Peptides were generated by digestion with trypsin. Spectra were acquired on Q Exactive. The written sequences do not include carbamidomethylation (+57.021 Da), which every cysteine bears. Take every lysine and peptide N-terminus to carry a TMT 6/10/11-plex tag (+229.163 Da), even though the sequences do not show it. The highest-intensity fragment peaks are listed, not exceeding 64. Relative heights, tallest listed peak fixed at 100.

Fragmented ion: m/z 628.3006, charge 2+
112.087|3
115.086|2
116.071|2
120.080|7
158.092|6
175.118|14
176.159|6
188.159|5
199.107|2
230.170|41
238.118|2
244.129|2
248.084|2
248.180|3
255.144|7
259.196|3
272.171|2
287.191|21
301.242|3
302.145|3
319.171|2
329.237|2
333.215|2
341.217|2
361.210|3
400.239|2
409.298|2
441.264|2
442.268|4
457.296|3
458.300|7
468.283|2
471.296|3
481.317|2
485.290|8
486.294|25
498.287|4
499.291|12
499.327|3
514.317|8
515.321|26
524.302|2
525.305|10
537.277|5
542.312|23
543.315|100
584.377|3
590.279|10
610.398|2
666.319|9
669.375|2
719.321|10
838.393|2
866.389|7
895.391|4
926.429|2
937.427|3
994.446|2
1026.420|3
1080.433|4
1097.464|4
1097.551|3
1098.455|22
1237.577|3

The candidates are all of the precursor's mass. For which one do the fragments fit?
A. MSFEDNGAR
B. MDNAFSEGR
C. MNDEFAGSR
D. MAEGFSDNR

Best fit: C

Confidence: 99%
Ions assigned: 112.09 (imm(R-NH3)), 120.08 (imm(F)), 158.09 (y1-NH3), 175.12 (y1), 230.17 (intact tag), 302.15 (y3-NH3), 319.17 (y3), 333.22 (a1), 361.21 (b1), 537.28 (y5), 590.28 (b3), 666.32 (y6), 719.32 (b4), 838.39 (a5), 866.39 (b5), 895.39 (y8), 937.43 (b6), 994.45 (b7)